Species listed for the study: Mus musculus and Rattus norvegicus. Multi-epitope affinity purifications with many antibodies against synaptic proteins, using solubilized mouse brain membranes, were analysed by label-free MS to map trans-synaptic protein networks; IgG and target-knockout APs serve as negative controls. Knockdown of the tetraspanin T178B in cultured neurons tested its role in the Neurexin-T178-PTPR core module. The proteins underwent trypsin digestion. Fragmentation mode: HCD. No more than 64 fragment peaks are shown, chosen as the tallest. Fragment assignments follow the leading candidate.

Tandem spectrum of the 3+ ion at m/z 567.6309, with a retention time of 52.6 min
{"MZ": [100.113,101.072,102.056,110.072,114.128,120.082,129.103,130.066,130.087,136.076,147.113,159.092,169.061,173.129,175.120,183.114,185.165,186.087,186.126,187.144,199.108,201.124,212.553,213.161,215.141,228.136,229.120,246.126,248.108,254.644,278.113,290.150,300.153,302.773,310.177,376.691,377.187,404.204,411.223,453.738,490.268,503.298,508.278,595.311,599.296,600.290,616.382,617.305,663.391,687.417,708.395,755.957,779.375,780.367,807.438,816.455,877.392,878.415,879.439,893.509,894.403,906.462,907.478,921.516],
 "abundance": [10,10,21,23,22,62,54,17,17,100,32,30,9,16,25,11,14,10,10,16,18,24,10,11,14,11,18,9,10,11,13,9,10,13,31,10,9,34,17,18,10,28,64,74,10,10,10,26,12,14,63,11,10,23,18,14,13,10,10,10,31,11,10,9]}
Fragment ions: 147.11 is y1 +K, 310.18 is y2 +Y, 411.22 is y3 +T, 508.28 is y4 +P, 254.64 is y4^2, 595.31 is y5 +S, 708.40 is y6 +L, 921.52 is y8 +NV, 617.31 is b5, 780.37 is b6 +Y, 129.10 is y1-H2O, 130.09 is y1-NH3, 490.27 is y4-H2O, 199.11 is b2-NH3, 599.30 is b5-H2O, 300.15 is b5-H2O^2, 877.39 is b7-NH3, 173.13 is internal LS-CO, 183.11 is internal LS-H2O, 185.17 is internal VL-CO, 201.12 is internal LS, 213.16 is internal VL, 278.11 is internal YN, 101.07 is imm. Q, 136.08 is imm. Y, 159.09 is imm. W
Candidate sequences:
- KSQSWYNVLSPTYK (99%)
PTMs: none
Formula: C79H117N19O23
Mass error: +8.2 ppm
Matched intensity: 54%
Bonds covered: 8 of 13